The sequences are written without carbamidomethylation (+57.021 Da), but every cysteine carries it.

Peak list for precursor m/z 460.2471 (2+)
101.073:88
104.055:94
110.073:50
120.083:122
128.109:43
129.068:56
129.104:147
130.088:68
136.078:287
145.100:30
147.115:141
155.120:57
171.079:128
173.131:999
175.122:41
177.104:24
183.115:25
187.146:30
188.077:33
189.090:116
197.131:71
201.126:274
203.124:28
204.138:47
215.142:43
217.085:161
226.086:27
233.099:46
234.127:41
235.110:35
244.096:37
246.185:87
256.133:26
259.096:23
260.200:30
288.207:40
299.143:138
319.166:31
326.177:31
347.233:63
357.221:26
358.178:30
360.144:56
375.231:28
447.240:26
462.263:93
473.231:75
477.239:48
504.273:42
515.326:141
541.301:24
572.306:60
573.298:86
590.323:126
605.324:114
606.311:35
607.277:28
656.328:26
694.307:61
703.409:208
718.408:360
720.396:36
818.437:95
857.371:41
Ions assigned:
| m/z | ion |
|---|---|
| 703.409 | y6 |
| 217.085 | b2 |
| 129.104 | y1-H2O |
| 147.115 | y1 |
| 590.323 | y5 |
| 189.090 | a2 |
| 818.437 | y7 |
| 462.263 | y4 |
| 101.073 | Imm-Q |
| 573.298 | y5-NH3 |
| 130.088 | y1-NH3 |
| 347.233 | y3 |
| 572.306 | y5-H2O |
| 260.200 | y2 |
Peptide: TDIQDSLK
Match confidence: confident, 99%
Modified residues: none; Chemical formula: C38H66N10O16; Intensity explained: 26%; Bond coverage: 7 of 7; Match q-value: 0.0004; Residues whose order the peaks leave open: none
Apparently also in the isolation window: TVLTEEVK, 2+, precursor 459.77. Ions: b2 201.126, y2 246.185, y3 375.231, y4 504.273, y5 605.324, y6 718.408

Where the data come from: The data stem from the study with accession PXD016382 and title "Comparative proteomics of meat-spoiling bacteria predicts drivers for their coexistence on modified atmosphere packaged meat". Proteins were cut into peptides with trypsin. Instrument: Q Exactive HF-X, HCD.